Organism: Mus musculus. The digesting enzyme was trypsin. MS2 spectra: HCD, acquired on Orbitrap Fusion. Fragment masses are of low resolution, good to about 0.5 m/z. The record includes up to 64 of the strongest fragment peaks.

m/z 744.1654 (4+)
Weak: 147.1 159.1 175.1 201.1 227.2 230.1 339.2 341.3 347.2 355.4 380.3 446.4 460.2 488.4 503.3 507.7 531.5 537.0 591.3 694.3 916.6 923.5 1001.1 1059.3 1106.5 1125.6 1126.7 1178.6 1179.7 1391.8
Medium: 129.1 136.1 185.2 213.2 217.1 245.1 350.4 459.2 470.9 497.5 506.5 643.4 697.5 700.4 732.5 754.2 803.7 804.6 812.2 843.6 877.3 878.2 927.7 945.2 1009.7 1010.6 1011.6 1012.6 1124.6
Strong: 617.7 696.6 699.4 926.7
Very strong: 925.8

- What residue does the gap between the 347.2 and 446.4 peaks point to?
  The match is valine (V): gap 99.2, residue mass 99.1.

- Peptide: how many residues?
  28 residues.

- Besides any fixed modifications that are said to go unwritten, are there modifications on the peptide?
  No reportable modification.

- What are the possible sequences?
  LVQKGTEPSALPFVDPNARPLAPEVSIK
Match confidence: 0.98

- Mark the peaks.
  147.1 = y(1); 347.2 = y(3); 446.4 = y(4); 1391.8 = y(13); 696.6 = y(13)^2; 754.2 = y(14)^2; 803.7 = y(15)^2; 877.3 = y(16)^2; 925.8 = y(17)^2; 617.7 = y(17)^3; 213.2 = b(2); 341.3 = b(3); 470.9 = b(9)^2; 1011.6 = b(10); 506.5 = b(10)^2; 1124.6 = b(11); 129.1 = y(1)-H2O; 923.5 = b(9)-NH3; 1106.5 = b(11)-H2O; 185.2 = a(2); 1012.6 = b(10) M+1; 1125.6 = b(11) M+1

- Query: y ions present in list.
  y1, y3, y4, y13, y14, y15, y16 and y17.

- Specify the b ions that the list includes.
  b2, b3, b9, b10 and b11.